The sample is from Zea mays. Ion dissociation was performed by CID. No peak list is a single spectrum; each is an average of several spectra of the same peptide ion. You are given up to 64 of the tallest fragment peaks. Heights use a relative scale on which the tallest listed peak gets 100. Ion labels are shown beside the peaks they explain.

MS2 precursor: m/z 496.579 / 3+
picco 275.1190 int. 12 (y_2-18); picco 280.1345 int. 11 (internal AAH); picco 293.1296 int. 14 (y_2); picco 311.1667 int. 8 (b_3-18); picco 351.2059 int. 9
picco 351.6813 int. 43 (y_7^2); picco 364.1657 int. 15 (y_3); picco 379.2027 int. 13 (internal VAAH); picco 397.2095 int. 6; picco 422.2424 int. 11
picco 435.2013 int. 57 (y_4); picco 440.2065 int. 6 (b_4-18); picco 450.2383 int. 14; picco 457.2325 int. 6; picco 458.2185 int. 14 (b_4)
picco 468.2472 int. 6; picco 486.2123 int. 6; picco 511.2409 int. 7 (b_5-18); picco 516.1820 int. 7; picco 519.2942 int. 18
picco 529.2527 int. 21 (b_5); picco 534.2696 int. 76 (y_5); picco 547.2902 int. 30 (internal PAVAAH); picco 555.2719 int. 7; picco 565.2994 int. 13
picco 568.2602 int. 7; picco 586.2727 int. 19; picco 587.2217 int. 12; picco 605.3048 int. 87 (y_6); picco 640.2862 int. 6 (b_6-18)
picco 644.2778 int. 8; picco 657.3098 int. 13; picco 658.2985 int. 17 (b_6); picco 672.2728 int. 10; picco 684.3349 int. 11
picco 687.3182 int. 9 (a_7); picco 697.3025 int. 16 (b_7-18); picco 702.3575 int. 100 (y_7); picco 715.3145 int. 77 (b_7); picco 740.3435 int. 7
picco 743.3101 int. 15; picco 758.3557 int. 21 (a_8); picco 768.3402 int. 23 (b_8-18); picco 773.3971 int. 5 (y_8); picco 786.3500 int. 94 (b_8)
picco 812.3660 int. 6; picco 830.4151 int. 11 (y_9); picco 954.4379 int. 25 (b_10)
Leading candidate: AKEEAEGAPAVAAHH
Assignment confidence: near certain
Modified residues: none | Chemical formula: C63H98N20O22